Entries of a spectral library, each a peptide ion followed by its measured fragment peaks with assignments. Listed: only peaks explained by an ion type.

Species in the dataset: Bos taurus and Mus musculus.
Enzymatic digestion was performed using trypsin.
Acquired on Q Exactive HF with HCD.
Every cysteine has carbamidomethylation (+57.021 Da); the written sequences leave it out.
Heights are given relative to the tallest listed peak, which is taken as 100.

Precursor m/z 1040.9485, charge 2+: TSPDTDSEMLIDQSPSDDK
161.092,6[a2]  185.092,6[internal-SP]  213.087,51[internal-PD]  217.080,6[internal-DT]
262.139,21[y2]  296.124,8[internal-PDT-H2O]  300.118,7[internal-SPD]  314.133,27[internal-PDT]
348.122,8[internal-SEM]  377.165,6[y3]  387.150,8[internal-SPSD]  415.143,17[internal-PSDD]
429.162,60[internal-PDTD]  433.153,7[internal-TDSE]  464.196,6[y4]  516.190,15[internal-PDTDS]
543.239,11[y5-H2O]  561.252,100[y5]  630.262,7[y6-H2O]  645.233,13[internal-PDTDSE]
648.281,50[y6]  758.334,11[y7-H2O]  759.320,24[y7-NH3]  891.368,72[y8]
938.377,6[y17-NH3++]  1004.448,43[y9]  1117.541,37[y10]  1248.572,33[y11]
1377.620,7[y12]  1464.637,16[y13]  1680.708,11[y15]
Confidence in the match: probable